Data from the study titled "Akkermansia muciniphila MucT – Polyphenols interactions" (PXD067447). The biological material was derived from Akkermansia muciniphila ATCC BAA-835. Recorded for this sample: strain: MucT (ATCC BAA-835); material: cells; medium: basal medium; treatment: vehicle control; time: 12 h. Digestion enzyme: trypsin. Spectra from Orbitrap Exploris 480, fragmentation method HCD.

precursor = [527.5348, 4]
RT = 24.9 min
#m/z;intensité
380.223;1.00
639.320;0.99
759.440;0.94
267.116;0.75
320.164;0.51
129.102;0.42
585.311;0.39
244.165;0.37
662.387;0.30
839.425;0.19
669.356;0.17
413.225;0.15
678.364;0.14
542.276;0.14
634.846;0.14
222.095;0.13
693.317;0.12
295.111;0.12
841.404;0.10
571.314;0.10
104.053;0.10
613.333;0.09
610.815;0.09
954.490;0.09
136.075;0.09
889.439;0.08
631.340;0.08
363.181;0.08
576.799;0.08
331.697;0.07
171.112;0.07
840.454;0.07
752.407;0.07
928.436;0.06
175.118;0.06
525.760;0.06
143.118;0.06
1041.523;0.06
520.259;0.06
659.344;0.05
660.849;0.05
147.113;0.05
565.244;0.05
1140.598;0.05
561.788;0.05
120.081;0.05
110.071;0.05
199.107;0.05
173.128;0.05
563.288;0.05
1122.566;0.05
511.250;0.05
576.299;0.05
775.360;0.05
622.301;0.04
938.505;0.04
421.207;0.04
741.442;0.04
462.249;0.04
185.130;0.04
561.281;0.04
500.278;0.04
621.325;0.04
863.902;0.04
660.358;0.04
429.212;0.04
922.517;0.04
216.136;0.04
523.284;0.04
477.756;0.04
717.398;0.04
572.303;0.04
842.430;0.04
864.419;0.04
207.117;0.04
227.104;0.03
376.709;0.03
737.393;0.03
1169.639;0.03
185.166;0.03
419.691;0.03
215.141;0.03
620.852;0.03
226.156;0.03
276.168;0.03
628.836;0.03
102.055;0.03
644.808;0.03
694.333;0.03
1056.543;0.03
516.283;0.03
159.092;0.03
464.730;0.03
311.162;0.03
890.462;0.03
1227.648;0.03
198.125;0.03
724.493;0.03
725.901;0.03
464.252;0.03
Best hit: KSPDRITEELVSLPEHTR
Assignment confidence: 0.99
PTMs: none | Elemental formula: C90H151N27O31 | Calculated mass: 2106.1069 Da | Backbone bonds with an ion: 12 of 17 | Protein: UvrABC system protein A (Amuc_1452, B2UL01) | Location: 131-148 | Organism: Akkermansia muciniphila | Precursor neutral mass: 2106.110 Da | Order taken from the database: K1-S2, P3-D4, R5-E8
Peak assignments: 175.118 y1, 276.168 y2, 413.225 y3, 207.117 y3(2+), 542.276 y4, 639.320 y5, 320.164 y5(2+), 752.407 y6, 376.709 y6(2+), 839.425 y7, 938.505 y8, 840.454 y14(2+), 631.340 y16(3+), 216.136 b2, 464.252 b8(2+), 1056.543 b9, 1169.639 b10, 585.311 b10(2+), 634.846 b11(2+), 678.364 b12(2+), 622.301 y5-NH3, 311.162 y5-H2O(2+), 198.125 b2-H2O, 199.107 b2-NH3, 520.259 b9-NH3(2+), 576.299 b10-H2O(2+), 576.799 b10-NH3(2+), 669.356 b12-H2O(2+), 725.901 b13-H2O(2+), 523.284 prec-NH3(4+), 102.055 Imm-E, 110.071 Imm-H